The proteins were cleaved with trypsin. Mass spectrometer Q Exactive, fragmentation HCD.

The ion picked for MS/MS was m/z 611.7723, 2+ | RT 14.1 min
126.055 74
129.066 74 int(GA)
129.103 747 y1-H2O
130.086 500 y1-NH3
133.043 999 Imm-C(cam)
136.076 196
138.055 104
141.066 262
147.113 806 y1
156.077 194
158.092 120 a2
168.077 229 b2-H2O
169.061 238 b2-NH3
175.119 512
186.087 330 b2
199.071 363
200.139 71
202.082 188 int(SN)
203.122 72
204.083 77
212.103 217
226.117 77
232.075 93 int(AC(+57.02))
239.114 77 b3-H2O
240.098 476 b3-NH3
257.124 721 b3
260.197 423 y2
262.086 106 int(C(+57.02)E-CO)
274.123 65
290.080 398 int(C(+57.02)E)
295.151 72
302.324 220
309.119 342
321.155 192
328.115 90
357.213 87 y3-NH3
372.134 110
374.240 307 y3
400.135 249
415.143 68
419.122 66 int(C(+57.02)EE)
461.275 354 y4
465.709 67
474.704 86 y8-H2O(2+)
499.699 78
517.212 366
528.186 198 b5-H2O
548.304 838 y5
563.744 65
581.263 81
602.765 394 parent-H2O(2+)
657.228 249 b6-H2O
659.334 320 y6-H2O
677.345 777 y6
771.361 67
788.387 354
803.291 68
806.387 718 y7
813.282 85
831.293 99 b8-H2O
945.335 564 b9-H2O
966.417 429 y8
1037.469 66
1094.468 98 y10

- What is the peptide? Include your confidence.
  QGAC(+57.02)EESSNLK (confidence 0.99)